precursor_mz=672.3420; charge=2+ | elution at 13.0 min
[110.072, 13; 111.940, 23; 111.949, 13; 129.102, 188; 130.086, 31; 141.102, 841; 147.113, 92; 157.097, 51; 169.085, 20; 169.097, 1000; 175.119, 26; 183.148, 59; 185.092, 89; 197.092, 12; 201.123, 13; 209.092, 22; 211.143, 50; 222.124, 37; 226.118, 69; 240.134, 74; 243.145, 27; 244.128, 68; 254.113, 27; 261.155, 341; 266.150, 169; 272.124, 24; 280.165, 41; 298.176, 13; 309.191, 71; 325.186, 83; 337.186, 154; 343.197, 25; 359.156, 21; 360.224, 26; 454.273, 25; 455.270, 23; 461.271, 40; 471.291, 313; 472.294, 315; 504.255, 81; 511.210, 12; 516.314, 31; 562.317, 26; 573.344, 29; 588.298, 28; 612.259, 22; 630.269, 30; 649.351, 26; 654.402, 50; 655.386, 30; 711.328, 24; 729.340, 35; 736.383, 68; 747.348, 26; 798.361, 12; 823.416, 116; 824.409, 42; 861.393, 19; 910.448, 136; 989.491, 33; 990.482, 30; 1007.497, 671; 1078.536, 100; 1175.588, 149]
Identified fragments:
169.097 → b2
141.102 → a2
1007.497 → y10
261.155 → y2
129.102 → y1-H2O
266.150 → b3
337.186 → b4
1175.588 → y12
910.448 → y9
823.416 → y8
1078.536 → y11
147.113 → y1
185.092 → PS internal
504.255 → y10 2+
240.134 → APA internal
309.191 → a4
244.128 → y2-NH3
736.383 → y7
157.097 → PS-CO internal
461.271 → y4
989.491 → y10-H2O
130.086 → y1-NH3
588.298 → y12 2+
243.145 → y2-H2O
254.113 → PSS-H2O internal
562.317 → y5
360.224 → y3
649.351 → y6
343.197 → y3-NH3
272.124 → PSS internal
359.156 → PSSS internal
201.123 → TV internal
Ranked matches: {"PAPAPSSSSTTVNK": "99%"}
PTMs: none; Elemental formula: C56H94N16O22; Theoretical neutral mass: 1342.6729 Da; Matched intensity: 76%; Bond coverage: 12 of 13; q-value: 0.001

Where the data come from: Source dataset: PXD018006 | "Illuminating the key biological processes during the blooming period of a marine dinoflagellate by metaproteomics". Source organism: Prorocentrum donghaiense. Conditions of this sample: material: cells (field phytoplankton); setting: coastal sea, dinoflagellate bloom area; extract: tryptic peptides, high-pH reversed-phase fraction. The proteins underwent trypsin digestion. Instrument: Q Exactive HF (fragmentation by HCD).